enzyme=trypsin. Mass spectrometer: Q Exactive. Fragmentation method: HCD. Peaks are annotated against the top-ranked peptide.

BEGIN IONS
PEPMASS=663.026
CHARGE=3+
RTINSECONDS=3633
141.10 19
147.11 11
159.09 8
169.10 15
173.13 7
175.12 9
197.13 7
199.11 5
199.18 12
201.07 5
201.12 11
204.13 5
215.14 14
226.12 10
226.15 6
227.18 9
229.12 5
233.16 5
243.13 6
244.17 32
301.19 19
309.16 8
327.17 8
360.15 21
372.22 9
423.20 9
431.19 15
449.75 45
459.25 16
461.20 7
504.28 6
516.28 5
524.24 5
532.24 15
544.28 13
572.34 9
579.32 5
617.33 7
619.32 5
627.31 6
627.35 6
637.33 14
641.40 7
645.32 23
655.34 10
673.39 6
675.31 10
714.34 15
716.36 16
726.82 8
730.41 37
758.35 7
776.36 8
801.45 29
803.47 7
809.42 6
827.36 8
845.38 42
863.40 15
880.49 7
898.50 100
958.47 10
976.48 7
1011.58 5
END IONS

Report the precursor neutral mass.
Evaluating 3 × (m/z − 1.00728) gives 1986.056 Da.

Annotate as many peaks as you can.
147.11: y_1 +K
244.17: y_2 +P
372.22: y_4 +GA
459.25: y_5 +S
572.34: y_6 +L
673.39: y_7 +T
730.41: y_8 +G
801.45: y_9 +A
898.50: y_10 +P
449.75: y_10++
1011.58: y_11 +L
199.11: b_2 +TP
461.20: b_4 +FD
532.24: b_5 +A
645.32: b_6 +L
776.36: b_7 +M
863.40: b_8 +S
976.48: b_9 +I
226.15: y_2-H2O
880.49: y_10-H2O
627.31: b_6-H2O
758.35: b_7-H2O
845.38: b_8-H2O
958.47: b_9-H2O
617.33: a_6
141.10: internal PA-CO
169.10: internal PA
173.13: internal SI-CO
197.13: internal TL-H2O
199.18: internal IL-CO
201.12: internal SI
215.14: internal TL
226.12: internal PAG
227.18: internal IL
327.17: internal PAGT
360.15: internal PFD
431.19: internal PFDA
544.28: internal PFDAL
675.31: internal PFDALM

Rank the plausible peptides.
TPFDALMSILPAGTLSGAPK
How sure: high, 98%

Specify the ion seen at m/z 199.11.
Peak at m/z 199.11, assigned b_2: the first 2 residues (TP), charge 1+.

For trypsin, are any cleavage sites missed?
None present.